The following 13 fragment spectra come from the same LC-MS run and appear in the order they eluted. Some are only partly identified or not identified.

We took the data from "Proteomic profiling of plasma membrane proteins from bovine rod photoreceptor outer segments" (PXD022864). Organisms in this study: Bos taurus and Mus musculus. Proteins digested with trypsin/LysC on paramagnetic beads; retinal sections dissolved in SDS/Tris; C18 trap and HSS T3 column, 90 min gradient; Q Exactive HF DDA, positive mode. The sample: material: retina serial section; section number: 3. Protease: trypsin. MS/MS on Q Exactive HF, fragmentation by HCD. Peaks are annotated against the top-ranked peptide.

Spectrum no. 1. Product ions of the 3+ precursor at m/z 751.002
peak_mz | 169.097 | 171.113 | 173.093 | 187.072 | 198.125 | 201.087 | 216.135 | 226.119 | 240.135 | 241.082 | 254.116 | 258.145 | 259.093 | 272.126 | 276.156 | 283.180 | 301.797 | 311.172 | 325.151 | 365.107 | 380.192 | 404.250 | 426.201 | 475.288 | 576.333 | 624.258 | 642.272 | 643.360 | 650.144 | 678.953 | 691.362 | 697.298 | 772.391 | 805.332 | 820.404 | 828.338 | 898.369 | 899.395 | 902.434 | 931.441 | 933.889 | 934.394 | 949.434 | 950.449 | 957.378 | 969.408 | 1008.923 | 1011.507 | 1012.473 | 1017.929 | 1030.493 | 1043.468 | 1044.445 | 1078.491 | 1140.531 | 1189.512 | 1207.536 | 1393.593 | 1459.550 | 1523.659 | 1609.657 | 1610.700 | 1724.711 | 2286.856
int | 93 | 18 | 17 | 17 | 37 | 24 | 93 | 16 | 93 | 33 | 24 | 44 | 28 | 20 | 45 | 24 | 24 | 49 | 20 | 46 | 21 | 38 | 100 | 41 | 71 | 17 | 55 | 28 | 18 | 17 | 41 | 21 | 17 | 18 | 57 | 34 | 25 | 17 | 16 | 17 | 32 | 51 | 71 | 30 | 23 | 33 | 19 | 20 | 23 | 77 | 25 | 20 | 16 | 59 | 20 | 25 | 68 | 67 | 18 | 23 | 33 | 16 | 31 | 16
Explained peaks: internal PA 169.097 | internal TA 173.093 | internal AD 187.072 | b2-H2O 198.125 | b2 216.135 | internal PAA 240.135 | internal EE-H2O 241.082 | y2-H2O 258.145 | internal EE 259.093 | y2 276.156 | internal PAAA 311.172 | y3 404.250 | internal PAAAD 426.201 | y4 475.288 | y5 576.333 | b13-H2O++ 642.272 | y19+++ 678.953 | y6 691.362 | y12++ 697.298 | y14++ 805.332 | y7 820.404 | y16++ 898.369 | y8-H2O 931.441 | y17++ 933.889 | y17++ isotope 934.394 | y8 949.434 | y18++ 969.408 | y19-H2O++ 1008.923 | y19++ 1017.929 | b11 1043.468 | y9 1078.491 | y10-H2O 1189.512 | y10 1207.536 | y12 1393.593 | y14 1609.657 | y15 1724.711
Putative IDs:
- SKPAAADSEGEEEEEDTAKEK selected as M+1 - firm, 99%
Monoisotopic mass: 2248.9819 Da | Order not fixed by the main ion series: S1-K2, S8-E9, G10-E11, E20-K21

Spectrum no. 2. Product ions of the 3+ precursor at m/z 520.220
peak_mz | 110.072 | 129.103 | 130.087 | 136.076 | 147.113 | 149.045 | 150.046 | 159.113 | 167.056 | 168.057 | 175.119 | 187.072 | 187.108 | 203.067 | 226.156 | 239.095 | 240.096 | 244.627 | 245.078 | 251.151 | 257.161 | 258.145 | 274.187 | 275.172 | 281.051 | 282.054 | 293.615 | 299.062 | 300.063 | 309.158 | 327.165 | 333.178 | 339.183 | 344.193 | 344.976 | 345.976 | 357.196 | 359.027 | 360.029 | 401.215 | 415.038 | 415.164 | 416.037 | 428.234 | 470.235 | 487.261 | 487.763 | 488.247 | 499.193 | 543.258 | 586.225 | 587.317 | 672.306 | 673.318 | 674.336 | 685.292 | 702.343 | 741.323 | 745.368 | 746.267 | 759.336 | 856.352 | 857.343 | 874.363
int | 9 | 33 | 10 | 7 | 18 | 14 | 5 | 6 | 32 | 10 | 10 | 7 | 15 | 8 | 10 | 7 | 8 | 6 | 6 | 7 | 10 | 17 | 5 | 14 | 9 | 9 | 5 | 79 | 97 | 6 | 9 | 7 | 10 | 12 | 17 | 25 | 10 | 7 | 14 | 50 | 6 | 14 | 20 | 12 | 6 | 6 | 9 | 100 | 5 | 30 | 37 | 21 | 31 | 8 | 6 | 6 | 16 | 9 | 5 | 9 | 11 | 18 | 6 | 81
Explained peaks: y1-H2O 129.103 | y1-NH3 130.087 | y1 147.113 | internal VS-CO 159.113 | internal AD 187.072 | internal VS 187.108 | internal SD 203.067 | b2 226.156 | y5-H3PO4++ 244.627 | internal DE 245.078 | y2-H2O 257.161 | y2-NH3 258.145 | y2 275.172 | y5++ 293.615 | b3-H2O 339.183 | y3-H3PO4 344.193 | b3 357.196 | y4-H3PO4 401.215 | internal PMAD 415.164 | b4 428.234 | y5-H3PO4 488.247 | y4 499.193 | b5 543.258 | y5 586.225 | y6-H3PO4 587.317 | b6 672.306 | y6 685.292 | y7-H3PO4 702.343 | b7-H2O 741.323 | b7 759.336 | b8-H2O 856.352 | b8-NH3 857.343 | b8 874.363
Putative IDs:
- KPMADESDVSGS(+79.97)QK - firm, 99%
Monoisotopic mass: 1557.6382 Da | Order not fixed by the main ion series: K1-P2, G11-S12

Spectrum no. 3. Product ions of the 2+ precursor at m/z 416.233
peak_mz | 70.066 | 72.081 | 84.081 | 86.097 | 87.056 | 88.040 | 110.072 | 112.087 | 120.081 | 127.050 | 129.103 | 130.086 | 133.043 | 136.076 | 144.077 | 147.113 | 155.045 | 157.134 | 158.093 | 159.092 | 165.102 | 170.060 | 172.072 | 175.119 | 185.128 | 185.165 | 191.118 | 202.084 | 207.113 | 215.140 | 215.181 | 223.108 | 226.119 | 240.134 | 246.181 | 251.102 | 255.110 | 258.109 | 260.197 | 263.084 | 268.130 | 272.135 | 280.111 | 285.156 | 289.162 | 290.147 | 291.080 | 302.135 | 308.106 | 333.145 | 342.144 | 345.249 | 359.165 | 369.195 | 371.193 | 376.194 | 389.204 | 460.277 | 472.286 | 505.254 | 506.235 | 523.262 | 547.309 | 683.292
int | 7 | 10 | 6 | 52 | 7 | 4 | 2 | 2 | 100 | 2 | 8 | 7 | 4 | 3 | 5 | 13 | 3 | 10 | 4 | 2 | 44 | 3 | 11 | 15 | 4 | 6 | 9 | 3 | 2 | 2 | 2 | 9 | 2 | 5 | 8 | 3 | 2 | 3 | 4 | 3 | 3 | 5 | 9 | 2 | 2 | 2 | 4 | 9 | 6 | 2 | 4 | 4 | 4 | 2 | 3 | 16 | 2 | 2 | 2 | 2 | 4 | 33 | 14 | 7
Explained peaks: imm V 72.081 | imm K-NH3 84.081 | imm L/I 86.097 | a1 87.056 | imm D 88.040 | y1-H2O 129.103 | y1-NH3 130.086 | a2 144.077 | y1 147.113 | b2-NH3 155.045 | b2 172.072 | y2 246.181 | b3-NH3 268.130 | b3 285.156 | internal SDV 302.135 | y3 345.249 | y4 460.277 | y5 547.309
Putative IDs:
- NGISDVVK - firm, 99%
Monoisotopic mass: 830.4498 Da | Order not fixed by the main ion series: N1-G2

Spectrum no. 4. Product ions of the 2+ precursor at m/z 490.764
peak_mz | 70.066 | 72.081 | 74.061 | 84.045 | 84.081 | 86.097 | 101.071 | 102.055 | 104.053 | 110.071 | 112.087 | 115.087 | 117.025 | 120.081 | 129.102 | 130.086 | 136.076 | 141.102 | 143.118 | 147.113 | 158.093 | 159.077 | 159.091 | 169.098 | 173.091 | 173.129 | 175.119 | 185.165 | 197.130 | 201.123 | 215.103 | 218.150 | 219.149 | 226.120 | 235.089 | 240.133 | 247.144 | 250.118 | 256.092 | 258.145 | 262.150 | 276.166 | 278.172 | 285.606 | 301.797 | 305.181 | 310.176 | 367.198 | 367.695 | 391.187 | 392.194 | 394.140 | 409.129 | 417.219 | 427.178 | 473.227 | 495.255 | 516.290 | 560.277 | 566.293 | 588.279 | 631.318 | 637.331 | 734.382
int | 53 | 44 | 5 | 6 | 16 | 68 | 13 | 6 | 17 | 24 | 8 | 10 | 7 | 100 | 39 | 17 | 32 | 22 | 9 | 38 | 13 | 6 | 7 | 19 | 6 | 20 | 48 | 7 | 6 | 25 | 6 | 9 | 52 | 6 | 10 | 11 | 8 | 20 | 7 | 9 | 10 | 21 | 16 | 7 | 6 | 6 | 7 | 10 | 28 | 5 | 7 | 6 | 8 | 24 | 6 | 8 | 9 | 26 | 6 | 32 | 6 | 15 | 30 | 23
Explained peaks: imm P 70.066 | imm V 72.081 | imm K-NH3 84.081 | imm F 120.081 | y1-H2O 129.102 | y1-NH3 130.086 | imm Y 136.076 | internal PA-CO 141.102 | y1 147.113 | internal PA 169.098 | a2 219.149 | internal PAA 240.133 | b2 247.144 | y2 310.176 | y3 367.198 | y8++ 367.695 | y5 495.255 | y6 566.293 | y7 637.331 | y8 734.382
Putative IDs:
- VFPAAGAGYK - firm, 99%
Monoisotopic mass: 979.5127 Da | Order not fixed by the main ion series: V1-F2, G6-A7

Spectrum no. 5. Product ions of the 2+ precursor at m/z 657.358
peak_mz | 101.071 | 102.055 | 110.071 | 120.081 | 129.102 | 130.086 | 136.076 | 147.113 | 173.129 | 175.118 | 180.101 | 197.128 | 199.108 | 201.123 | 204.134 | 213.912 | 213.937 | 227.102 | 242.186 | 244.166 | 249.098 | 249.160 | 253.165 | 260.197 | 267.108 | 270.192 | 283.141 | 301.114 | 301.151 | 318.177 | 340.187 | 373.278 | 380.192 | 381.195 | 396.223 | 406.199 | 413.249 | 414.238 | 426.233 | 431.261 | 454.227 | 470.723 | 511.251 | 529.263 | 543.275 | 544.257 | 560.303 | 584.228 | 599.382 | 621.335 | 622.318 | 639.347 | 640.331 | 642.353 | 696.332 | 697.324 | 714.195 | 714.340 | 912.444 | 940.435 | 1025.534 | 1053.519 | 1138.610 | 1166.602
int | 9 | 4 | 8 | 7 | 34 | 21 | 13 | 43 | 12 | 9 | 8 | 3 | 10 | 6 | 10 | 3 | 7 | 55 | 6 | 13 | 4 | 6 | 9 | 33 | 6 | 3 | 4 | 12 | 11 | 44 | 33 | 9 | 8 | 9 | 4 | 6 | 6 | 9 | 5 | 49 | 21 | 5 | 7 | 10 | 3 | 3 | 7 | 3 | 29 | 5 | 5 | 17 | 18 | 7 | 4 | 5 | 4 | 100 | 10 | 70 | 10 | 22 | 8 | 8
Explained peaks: imm E 102.055 | y1-H2O 129.102 | y1-NH3 130.086 | y1 147.113 | internal PE-CO 199.108 | internal PE 227.102 | y2-H2O 242.186 | b2-NH3 253.165 | y2 260.197 | b2 270.192 | internal PEI 340.187 | y3 373.278 | b7++ 406.199 | b8++ 470.723 | y5 599.382 | b6-H2O 696.332 | b6 714.340 | a8 912.444 | b8 940.435 | b9 1053.519 | a10 1138.610 | b10 1166.602
Putative IDs:
- LRAEEDPEILK selected as M+1 - firm, 99%
Monoisotopic mass: 1311.7034 Da | Order not fixed by the main ion series: L1-R2, A3-D6

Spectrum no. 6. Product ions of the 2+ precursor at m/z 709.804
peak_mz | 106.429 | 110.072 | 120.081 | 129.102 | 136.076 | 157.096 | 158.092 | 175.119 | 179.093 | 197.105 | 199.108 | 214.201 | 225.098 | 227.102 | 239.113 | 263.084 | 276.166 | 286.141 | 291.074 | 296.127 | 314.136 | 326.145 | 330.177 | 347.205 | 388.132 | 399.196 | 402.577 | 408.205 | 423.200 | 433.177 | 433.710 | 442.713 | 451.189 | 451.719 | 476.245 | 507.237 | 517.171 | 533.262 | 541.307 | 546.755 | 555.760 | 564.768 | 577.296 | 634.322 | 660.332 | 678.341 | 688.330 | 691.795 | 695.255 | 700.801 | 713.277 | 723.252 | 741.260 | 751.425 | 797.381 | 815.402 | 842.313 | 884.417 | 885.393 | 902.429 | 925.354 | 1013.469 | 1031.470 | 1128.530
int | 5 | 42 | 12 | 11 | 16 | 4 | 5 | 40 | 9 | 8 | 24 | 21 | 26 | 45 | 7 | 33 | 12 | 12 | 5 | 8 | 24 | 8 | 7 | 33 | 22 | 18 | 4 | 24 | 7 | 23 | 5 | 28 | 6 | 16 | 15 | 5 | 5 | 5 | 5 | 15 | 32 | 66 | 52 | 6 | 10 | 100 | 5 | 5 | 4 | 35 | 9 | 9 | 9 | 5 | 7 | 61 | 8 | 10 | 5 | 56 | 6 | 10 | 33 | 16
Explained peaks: imm H 110.072 | imm F 120.081 | y1-NH3 158.092 | y1 175.119 | internal PE-CO 199.108 | internal SH 225.098 | internal PE 227.102 | internal HT 239.113 | a2 263.084 | y2 276.166 | b2 291.074 | internal PES 314.136 | internal SHT 326.145 | y3-NH3 330.177 | y3 347.205 | b3 388.132 | y7-H2O++ 399.196 | y7++ 408.205 | y8-H2O++ 442.713 | y8++ 451.719 | y4 476.245 | y9-H2O++ 507.237 | b4 517.171 | y10-H2O++ 555.760 | y10++ 564.768 | y5 577.296 | y6-H2O 660.332 | y6 678.341 | parent-H2O++ 700.801 | b6-H2O 723.252 | b6 741.260 | y7-H2O 797.381 | y7 815.402 | b7 842.313 | y8-H2O 884.417 | y8-NH3 885.393 | y8 902.429 | b8-H2O 925.354 | y9-H2O 1013.469 | y9 1031.470 | y10 1128.530
Putative IDs:
- C(+39.99)FPESHTTEATR - fair, 75%

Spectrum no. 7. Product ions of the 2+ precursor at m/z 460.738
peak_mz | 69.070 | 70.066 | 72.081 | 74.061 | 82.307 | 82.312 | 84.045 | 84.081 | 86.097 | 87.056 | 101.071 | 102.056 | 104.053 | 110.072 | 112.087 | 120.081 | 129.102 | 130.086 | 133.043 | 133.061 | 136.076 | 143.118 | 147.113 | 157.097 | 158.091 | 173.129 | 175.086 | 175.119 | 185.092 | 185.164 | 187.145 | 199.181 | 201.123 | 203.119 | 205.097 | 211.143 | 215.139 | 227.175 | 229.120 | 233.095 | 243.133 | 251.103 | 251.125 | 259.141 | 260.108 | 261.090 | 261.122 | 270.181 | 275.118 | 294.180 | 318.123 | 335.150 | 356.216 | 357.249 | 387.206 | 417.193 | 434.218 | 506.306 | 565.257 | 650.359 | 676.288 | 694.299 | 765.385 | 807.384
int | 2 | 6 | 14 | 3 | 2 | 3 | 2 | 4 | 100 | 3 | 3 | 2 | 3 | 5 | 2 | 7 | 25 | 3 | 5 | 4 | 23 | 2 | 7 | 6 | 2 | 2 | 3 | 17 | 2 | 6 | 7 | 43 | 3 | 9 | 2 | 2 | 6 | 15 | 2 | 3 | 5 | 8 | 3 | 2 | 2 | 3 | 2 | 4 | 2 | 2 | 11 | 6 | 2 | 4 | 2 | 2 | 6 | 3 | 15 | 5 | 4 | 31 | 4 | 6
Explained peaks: imm V 72.081 | imm E-H2O 84.045 | imm L/I 86.097 | imm E 102.056 | imm M 104.053 | imm R-NH3 112.087 | imm C(cam) 133.043 | y1-NH3 158.091 | y1 175.119 | a2 199.181 | internal LE-CO 215.139 | b2 227.175 | internal EM-CO 233.095 | internal LE 243.133 | internal VC(+57.02) 260.108 | internal EM 261.090 | y2-NH3 318.123 | y2 335.150 | b3 356.216 | y3-NH3 417.193 | y3 434.218 | y4 565.257 | y5-H2O 676.288 | y5 694.299 | y6 807.384
Putative IDs:
- ILEMVC(+57.02)R - firm, 99%
Monoisotopic mass: 919.4619 Da | Order not fixed by the main ion series: none

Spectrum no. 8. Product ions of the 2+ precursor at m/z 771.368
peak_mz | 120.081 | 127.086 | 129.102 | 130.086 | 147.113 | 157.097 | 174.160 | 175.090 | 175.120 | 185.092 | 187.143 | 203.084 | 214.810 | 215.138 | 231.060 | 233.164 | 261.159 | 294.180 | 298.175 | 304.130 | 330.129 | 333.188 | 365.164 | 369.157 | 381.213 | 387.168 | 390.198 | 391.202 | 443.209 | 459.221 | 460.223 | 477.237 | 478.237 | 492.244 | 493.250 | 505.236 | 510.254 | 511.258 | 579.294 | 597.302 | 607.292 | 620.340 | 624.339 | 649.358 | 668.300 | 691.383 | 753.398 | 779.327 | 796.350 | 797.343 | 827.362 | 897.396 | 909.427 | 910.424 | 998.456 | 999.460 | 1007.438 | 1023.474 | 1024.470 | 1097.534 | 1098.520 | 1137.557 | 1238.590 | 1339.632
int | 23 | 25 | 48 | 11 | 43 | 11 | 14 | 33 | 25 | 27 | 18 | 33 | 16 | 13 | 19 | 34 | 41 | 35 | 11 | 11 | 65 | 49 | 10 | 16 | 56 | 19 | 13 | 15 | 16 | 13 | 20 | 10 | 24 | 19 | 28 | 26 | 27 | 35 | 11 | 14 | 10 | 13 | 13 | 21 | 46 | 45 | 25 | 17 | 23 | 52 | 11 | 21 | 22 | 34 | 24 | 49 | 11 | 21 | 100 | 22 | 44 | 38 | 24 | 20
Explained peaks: a2 175.090 | y1 175.120 | b2 203.084 | b3 304.130 | y3 333.188 | b4-H2O 387.168 | y5 505.236 | y6 668.300 | y7-H2O 779.327 | y7 797.343 | y8 910.424 | y9-NH3 1007.438 | y9 1024.470 | y10 1137.557 | y11 1238.590 | y12 1339.632
Putative IDs:
- AMTTLNIQ(+0.98)YGDSAR - good, 95%
Monoisotopic mass: 1540.7192 Da | Order not fixed by the main ion series: A1-M2, G10-D11, S12-A13

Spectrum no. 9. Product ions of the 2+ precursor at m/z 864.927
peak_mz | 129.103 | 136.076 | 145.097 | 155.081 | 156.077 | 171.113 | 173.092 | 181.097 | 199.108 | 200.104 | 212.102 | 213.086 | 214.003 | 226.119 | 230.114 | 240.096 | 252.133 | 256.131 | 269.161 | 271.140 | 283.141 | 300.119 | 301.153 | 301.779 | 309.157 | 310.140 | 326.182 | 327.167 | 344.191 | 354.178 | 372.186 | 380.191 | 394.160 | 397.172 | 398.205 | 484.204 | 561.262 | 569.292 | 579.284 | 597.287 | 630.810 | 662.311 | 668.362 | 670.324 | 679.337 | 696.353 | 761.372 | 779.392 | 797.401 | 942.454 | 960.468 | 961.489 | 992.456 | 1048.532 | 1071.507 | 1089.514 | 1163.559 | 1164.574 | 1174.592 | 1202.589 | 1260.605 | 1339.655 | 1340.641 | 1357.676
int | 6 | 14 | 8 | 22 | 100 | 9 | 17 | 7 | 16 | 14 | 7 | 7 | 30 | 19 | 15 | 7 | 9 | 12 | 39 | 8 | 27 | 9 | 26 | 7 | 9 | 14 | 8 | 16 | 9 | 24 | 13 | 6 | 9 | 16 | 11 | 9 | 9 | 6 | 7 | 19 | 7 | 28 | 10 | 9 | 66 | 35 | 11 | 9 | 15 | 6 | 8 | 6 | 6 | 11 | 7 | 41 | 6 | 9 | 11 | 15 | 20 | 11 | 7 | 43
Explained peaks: imm Y 136.076 | a2 145.097 | b2-H2O 155.081 | y1 156.077 | b2 173.092 | internal AGA 200.104 | internal TAG-H2O 212.102 | internal PD 213.086 | b3-H2O 226.119 | internal TAG 230.114 | y2 269.161 | b4-H2O 283.141 | internal PDS 300.119 | b4 301.153 | internal PPD 310.140 | a5 344.191 | b5-H2O 354.178 | b5 372.186 | y3-H2O 380.191 | internal TYE 394.160 | internal PPDS 397.172 | y3 398.205 | internal PPDSS 484.204 | y4 561.262 | internal PPDSSL 597.287 | y11++ 630.810 | y5 662.311 | y12-H2O++ 670.324 | y12++ 679.337 | y6 761.372 | y8 961.489 | y9 1048.532 | y10 1163.559 | y11 1260.605 | y12-H2O 1339.655 | y12 1357.676
Putative IDs:
- ATAGAPPDSSLVTYELH - firm, 99%
Monoisotopic mass: 1727.8366 Da | Order not fixed by the main ion series: A1-T2, A3-G4, S10-L11

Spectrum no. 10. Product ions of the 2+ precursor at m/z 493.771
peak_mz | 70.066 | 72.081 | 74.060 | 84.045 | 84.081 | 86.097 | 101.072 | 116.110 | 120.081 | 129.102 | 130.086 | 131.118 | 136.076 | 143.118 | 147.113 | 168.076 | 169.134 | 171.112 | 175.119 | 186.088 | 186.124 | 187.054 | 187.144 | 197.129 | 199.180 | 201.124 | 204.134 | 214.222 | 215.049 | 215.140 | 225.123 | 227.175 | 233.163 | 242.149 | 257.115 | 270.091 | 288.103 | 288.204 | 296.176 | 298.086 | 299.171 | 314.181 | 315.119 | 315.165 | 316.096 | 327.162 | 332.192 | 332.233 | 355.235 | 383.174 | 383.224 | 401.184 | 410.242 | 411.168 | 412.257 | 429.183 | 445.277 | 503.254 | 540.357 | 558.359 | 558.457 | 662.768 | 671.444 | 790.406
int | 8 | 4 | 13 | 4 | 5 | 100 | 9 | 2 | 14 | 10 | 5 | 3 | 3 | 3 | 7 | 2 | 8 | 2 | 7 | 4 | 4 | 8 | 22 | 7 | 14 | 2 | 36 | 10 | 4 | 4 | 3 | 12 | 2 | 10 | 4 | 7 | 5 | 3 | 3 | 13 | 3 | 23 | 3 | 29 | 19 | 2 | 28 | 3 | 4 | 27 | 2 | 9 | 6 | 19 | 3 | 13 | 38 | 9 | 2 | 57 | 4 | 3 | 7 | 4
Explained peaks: imm T 74.060 | imm Q-NH3 84.045 | imm K-NH3 84.081 | imm L/I 86.097 | imm Q 101.072 | y1-H2O 129.102 | y1-NH3 130.086 | y1 147.113 | internal QG 186.088 | y2-H2O 186.124 | a2 187.054 | internal TI-CO 187.144 | internal TI-H2O 197.129 | internal IL-CO 199.180 | y2 204.134 | b2 215.049 | internal TI 215.140 | internal IL 227.175 | internal LQ 242.149 | a3 288.103 | b3-H2O 298.086 | internal LQG 299.171 | y3-H2O 314.181 | y3-NH3 315.165 | b3 316.096 | y3 332.192 | internal LLQ 355.235 | a4 401.184 | b4-H2O 411.168 | internal LLQG 412.257 | b4 429.183 | y4 445.277 | y5 558.359 | y6 671.444
Putative IDs:
- C(+39.99)ATILLQGK - fair, 75%

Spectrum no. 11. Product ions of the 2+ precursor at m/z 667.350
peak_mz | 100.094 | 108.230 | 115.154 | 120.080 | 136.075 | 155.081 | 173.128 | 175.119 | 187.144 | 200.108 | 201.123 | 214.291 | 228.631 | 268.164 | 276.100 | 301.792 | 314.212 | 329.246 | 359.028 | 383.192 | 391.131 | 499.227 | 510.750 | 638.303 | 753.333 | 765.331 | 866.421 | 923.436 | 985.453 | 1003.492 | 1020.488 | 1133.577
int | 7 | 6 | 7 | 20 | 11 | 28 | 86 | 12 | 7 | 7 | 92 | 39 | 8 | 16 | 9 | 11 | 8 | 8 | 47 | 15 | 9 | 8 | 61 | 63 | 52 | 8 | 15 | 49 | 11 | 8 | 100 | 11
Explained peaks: imm F 120.080 | internal PG 155.081 | a2 173.128 | y1 175.119 | b2 201.123 | internal LPG 268.164 | b3 314.212 | internal PGID 383.192 | y9++ 510.750 | y5 638.303 | y6 753.333 | y7 866.421 | y8 923.436 | y9 1020.488 | y10 1133.577
Putative IDs:
- TVLPGIDGFQMR - firm, 99%
Monoisotopic mass: 1332.6860 Da | Order not fixed by the main ion series: T1-V2, G8-M11

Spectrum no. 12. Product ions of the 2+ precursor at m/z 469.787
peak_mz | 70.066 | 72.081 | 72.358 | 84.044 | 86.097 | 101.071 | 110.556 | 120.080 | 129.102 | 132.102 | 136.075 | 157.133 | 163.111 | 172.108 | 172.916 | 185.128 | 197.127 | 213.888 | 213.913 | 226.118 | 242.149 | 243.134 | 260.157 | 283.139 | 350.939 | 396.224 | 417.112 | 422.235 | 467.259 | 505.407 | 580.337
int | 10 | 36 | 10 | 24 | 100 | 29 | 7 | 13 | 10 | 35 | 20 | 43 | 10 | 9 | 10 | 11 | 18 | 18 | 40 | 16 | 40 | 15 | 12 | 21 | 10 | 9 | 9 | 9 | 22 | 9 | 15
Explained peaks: imm P 70.066 | imm V 72.081 | imm Q-NH3 84.044 | imm L/I 86.097 | imm Q 101.071 | y1 132.102 | a2 157.133 | b2 185.128 | internal PQ 226.118 | b3 242.149 | y2-NH3 243.134 | y2 260.157 | internal GPQ 283.139 | internal IGPQ 396.224 | b5 467.259 | b6 580.337
Putative IDs:
- AIGPQLVQL - firm, 99%
Monoisotopic mass: 937.5597 Da | Order not fixed by the main ion series: A1-I2, P4-Q5

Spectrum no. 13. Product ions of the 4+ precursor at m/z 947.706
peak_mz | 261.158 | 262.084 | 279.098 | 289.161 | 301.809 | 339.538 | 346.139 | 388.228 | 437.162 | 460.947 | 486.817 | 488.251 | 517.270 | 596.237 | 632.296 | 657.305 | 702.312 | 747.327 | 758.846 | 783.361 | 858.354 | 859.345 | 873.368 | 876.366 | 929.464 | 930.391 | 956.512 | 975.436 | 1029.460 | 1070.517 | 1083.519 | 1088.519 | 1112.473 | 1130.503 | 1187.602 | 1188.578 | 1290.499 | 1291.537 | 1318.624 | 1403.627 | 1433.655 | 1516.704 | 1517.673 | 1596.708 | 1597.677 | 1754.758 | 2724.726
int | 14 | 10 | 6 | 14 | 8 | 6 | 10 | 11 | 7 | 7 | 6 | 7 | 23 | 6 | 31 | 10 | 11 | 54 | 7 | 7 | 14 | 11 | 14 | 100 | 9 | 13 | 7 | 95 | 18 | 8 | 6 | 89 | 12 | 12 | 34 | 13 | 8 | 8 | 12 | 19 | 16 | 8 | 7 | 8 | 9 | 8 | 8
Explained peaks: internal IF 261.158 | internal TC(+57.02) 262.084 | internal YD 279.098 | y2 289.161 | internal DMV 346.139 | y3 388.228 | internal SAYD 437.162 | internal TC(+57.02)II 488.251 | y4 517.270 | y5 632.296 | b11++ 702.312 | y6 747.327 | b12++ 758.846 | y7-H2O 858.354 | y7-NH3 859.345 | b6 873.368 | y7 876.366 | b7 930.391 | y8 975.436 | b8 1029.460 | y9-H2O 1070.517 | y9 1088.519 | b9 1130.503 | y10 1187.602 | y11 1318.624 | b11 1403.627 | y12 1433.655 | b12 1516.704 | y13 1596.708
Putative IDs:
- WIHC(+57.02)FEGVTC(+57.02)IIFIAALSAYDMVLVEDDEVNR selected as M+2 - firm, 99%
Monoisotopic mass: 3784.7939 Da | Order not fixed by the main ion series: W1-E6, C10-I11, F13-A19, N31-R32